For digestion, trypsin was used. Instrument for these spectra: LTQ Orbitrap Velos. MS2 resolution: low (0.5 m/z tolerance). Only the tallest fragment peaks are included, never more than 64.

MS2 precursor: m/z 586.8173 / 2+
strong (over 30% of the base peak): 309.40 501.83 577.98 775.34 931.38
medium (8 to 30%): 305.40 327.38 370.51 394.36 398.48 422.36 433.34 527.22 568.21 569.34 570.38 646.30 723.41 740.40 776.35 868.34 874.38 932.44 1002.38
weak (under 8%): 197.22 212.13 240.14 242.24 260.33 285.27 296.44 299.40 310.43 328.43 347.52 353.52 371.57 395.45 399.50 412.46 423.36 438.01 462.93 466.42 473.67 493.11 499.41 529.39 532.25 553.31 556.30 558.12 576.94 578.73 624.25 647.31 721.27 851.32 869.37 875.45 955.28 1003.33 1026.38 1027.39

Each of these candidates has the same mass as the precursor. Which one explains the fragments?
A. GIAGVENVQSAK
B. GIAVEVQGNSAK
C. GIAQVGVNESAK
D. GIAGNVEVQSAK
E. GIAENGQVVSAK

Answer: A

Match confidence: high
Peak assignments: y3 at 305.40; y4 at 433.34; y5 at 532.25; y6 at 646.30; y7 at 775.34; y8 at 874.38; y9 at 931.38; y10 at 1002.38; y10++ at 501.83; b3 at 242.24; b5 at 398.48; b6 at 527.22; b8 at 740.40; b9 at 868.34; b11 at 1026.38; b7-NH3 at 624.25; b8-NH3 at 723.41; b9-NH3 at 851.32; prec-H2O++ at 577.98; b5 iso1 at 399.50; y6 iso1 at 647.31; y7 iso1 at 776.35; b9 iso1 at 869.37; y8 iso1 at 875.45; y9 iso1 at 932.44; y10 iso1 at 1003.33; b11 iso1 at 1027.39